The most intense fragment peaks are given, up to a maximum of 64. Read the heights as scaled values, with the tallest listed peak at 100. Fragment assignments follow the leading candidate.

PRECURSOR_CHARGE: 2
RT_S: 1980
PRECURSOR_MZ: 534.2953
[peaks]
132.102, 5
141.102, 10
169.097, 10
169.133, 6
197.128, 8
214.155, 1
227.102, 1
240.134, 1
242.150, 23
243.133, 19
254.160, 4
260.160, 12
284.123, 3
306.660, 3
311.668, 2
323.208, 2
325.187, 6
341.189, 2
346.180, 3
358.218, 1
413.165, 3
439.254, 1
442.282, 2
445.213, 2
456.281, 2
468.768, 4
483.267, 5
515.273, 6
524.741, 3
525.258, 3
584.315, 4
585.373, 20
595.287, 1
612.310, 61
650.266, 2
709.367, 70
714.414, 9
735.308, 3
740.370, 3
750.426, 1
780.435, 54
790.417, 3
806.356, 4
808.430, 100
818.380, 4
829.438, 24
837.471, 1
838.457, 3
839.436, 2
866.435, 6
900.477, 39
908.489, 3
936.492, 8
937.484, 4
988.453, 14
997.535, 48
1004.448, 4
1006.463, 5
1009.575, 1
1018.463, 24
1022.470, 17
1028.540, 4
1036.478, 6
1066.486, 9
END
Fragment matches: 132.102 y1 +L, 260.160 y2 +Q, 456.281 y4 +PV, 341.189 b3 +SPR, 483.267 b5 +AA, 612.310 b6 +E, 306.660 b6^2+, 709.367 b7 +P, 808.430 b8 +V, 936.492 b9 +Q, 242.150 y2-18, 243.133 y2-17, 439.254 y4-17, 595.287 b6-17, 346.180 b7-18^2+, 790.417 b8-18, 584.315 a6, 780.435 a8, 908.489 a9, 169.133 internal PV-28, 197.128 internal PV, 227.102 internal EP, 254.160 internal PR, 325.187 internal PVQ
Ranked matches:
- SPRAAEPVQL: 99%
Mass error: -1.0 ppm
Backbone bonds with an ion: 6 of 9
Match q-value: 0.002
Protein match: Carbonic anhydrase 9 (CA9, Q16790)
Protein positions: 397-406
Observed mass: 1066.576 Da

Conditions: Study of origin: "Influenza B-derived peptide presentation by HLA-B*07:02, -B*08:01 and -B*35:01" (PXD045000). The biological material was derived from Homo sapiens. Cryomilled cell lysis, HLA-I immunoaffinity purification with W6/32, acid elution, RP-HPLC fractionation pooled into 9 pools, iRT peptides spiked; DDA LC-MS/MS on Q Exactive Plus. Experimental condition: strain: C1R.B*07:02; material: B-lymphoblastoid cells; genotype: transfected with HLA-B*07:02; treatment: uninfected; extract: HLA class I peptides immunopurified with W6/32 antibody; fraction: pool 3. The peptides under study were measured in the absence of a protease digestion step.